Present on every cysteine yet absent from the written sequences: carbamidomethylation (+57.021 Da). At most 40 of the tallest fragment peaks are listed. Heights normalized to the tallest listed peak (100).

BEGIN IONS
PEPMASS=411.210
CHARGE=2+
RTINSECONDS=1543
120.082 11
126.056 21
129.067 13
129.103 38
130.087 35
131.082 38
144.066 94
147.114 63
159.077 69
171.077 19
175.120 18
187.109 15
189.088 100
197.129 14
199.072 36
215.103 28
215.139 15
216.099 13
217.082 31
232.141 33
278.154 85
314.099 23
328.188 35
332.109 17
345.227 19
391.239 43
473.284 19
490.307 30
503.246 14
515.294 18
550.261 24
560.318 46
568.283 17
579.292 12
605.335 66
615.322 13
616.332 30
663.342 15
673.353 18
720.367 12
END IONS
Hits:
1. DTDVIMK [confident]
Modifications: none; Calculated monoisotopic mass: 820.4001 Da; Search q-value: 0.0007; Protein: Cyclic GMP-AMP synthase (CGAS, Q8N884); Protein positions: 293-299; Organism: Homo sapiens; Neutral mass: 820.405 Da; Residues whose order the peaks leave open: D1-T2
What each peak is:
- a2, 189.088
- y2, 278.154
- y5, 605.335
- y1, 147.114
- y3, 391.239
- y1-H2O, 129.103
- b2-H2O, 199.072
- int DVI, 328.188
- y1-NH3, 130.087
- b2, 217.082
- y4, 490.307
- int DV, 215.103
- b3-H2O, 314.099
- y4-NH3, 473.284
- b3, 332.109
- int DV-CO, 187.109

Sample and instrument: The sample was taken from Homo sapiens. Digest: trypsin. MS instrument: Q Exactive | fragmentation: HCD.